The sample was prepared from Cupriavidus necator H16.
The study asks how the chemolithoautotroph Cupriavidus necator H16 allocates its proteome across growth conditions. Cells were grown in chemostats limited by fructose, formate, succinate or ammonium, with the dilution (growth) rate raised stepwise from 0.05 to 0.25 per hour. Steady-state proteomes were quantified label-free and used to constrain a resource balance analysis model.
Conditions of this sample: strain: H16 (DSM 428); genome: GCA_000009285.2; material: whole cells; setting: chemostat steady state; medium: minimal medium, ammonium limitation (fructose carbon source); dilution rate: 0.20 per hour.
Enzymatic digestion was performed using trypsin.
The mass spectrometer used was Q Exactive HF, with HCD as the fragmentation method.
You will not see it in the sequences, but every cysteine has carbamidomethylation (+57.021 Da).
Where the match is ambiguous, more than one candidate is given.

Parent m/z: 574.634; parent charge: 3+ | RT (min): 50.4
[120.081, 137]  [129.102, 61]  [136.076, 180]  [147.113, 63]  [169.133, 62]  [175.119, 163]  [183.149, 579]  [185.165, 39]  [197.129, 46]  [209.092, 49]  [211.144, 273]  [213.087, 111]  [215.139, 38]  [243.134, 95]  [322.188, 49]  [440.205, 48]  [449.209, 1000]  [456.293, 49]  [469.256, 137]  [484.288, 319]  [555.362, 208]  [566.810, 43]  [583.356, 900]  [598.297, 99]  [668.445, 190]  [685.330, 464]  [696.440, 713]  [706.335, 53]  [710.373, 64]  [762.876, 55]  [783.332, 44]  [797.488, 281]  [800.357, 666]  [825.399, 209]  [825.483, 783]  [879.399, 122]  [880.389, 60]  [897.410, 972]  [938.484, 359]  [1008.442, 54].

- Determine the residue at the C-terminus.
  R, arginine.

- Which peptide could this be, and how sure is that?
  1) RDVLVLEPN[Deamidated]SEFFR, probability 0.99

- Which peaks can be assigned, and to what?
    120.081 imm F
  175.119 y1
  213.087 internal-PN[Deamidated]
  215.139 internal-LE-28
  243.134 internal-LE
  322.188 y2
  440.205 y7-18^2+
  449.209 y7^2+
  456.293 a4
  469.256 y3
  484.288 b4
  555.362 a5
  583.356 b5
  598.297 y4
  668.445 a6
  685.330 y5
  696.440 b6
  783.332 y6-17
  797.488 a7
  800.357 y6
  825.483 b7
  879.399 y7-18
  880.389 y7-17
  897.410 y7
  1008.442 y8-18

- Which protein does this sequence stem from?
  Protein HflC (hflC1, Q0K970), residues 269 to 282.